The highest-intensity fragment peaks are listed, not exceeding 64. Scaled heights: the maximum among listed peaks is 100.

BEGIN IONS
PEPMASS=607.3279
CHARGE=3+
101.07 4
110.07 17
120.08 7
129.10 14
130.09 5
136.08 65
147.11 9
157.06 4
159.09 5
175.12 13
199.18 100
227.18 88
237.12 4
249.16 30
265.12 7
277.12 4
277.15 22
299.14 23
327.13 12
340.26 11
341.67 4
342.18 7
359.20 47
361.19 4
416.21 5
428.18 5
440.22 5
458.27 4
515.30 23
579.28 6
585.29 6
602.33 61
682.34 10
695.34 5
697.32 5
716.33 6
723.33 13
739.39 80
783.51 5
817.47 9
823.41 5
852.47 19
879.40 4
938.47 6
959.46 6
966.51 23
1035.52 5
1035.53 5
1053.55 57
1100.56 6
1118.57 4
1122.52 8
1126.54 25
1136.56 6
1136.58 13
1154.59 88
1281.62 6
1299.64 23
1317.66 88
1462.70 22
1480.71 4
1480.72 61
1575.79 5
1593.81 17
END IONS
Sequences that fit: no reliable match
Measured neutral mass: 1818.962 Da

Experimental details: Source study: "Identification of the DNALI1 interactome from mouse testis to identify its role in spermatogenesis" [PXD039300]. The biological source of the sample is Mus musculus. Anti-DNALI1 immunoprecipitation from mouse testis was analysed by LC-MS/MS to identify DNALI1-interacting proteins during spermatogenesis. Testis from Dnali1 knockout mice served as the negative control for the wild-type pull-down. Conditions of this sample: material: testis; genotype: wild type; treatment: anti-DNALI1 immunoprecipitation; extract: anti-DNALI1 immunoprecipitate; method: Orbitrap Fusion HCD DDA. For digestion, trypsin was used. Where isotope peaks gave a fragment's charge, it was converted to its singly charged m/z.